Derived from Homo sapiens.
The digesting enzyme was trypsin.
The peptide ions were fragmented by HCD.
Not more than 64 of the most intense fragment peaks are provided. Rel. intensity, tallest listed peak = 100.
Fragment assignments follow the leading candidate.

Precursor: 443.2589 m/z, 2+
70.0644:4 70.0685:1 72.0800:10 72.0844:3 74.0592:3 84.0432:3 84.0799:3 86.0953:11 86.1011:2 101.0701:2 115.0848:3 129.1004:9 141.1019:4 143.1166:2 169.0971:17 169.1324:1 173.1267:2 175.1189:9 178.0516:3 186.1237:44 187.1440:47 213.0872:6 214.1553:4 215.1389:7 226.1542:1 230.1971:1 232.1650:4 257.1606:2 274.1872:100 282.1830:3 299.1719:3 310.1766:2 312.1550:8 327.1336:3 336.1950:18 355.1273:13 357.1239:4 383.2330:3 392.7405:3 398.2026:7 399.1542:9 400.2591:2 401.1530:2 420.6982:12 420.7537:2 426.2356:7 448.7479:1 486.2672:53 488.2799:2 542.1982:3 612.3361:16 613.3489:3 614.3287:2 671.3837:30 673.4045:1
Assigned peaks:
175.1189 y1
274.1872 y2
486.2672 y4
671.3837 y5
336.1950 y5^2
392.7405 y6^2
215.1389 b2
400.2591 b3
612.3361 b5
257.1606 y2-NH3
383.2330 b3-NH3
74.0592 a1
187.1440 a2
213.0872 internal PD
312.1550 internal PDV
398.2026 internal K[+57.0215]PD
70.0644 Imm-P
72.0800 Imm-V
86.0953 Imm-L/I
What it could be:
- TIK[+57.0215]PDVR - strong
Molecular formula: C38H68N12O12
Monoisotopic mass: 884.5080 Da
Mass error: -5.3 ppm
Share of listed intensity explained: 65%
Cleavages seen: 5 of 6
Organism: Homo sapiens
Neutral mass: 884.503 Da